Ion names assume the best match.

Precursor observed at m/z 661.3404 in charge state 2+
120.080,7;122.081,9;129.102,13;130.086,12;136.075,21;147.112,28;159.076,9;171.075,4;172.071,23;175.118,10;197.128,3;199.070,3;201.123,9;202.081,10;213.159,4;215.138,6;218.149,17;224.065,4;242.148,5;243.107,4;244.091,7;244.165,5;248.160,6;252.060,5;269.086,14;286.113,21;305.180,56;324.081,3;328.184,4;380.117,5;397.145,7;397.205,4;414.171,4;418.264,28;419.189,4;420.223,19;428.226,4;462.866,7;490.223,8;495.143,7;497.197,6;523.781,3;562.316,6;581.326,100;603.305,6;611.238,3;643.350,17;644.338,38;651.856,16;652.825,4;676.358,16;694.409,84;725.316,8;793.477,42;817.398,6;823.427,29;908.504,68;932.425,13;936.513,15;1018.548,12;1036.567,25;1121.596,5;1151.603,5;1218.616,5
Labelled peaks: 129.102 -> y(1)-H2O | 130.086 -> y(1)-NH3 | 136.075 -> imm. Y | 147.112 -> y(1) | 159.076 -> SA internal | 172.071 -> b(2) | 201.123 -> y(2)-NH3 | 213.159 -> VI internal | 218.149 -> y(2) | 243.107 -> NQ internal | 244.091 -> QD internal | 269.086 -> b(3)-NH3 | 286.113 -> b(3) | 305.180 -> y(3) | 328.184 -> DVI internal | 397.145 -> b(4)-NH3 | 414.171 -> b(4) | 418.264 -> y(4) | 581.326 -> y(5) | 611.238 -> b(6)-NH3 | 652.825 -> precursor-NH3²⁺ | 694.409 -> y(6) | 793.477 -> y(7) | 908.504 -> y(8) | 1018.548 -> y(9)-H2O | 1036.567 -> y(9)
Sequence: NGNQDVIYLSAK
Match confidence: uncertain
Not ruled out: NGNQDVLYLSAK [uncertain]
These differ only by I and L, which have the same mass.
Measured neutral mass: 1320.666 Da

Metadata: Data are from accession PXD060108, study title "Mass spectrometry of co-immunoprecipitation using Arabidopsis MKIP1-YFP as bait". The sample comes from Arabidopsis thaliana. Soluble leaf proteins immunoprecipitated with anti-YFP µMACS beads; TCA precipitation, microwave trypsin digestion, optional Phoenix cleanup; nanoAcquity C18 90-min gradient, Q Exactive DDA top12 HCD; MaxQuant. Experimental condition: strain: Col-0; extract: anti-YFP co-immunoprecipitate. Proteins were proteolysed with trypsin. The data come from Q Exactive. Charge deconvolution was applied to those fragments whose charge was readable.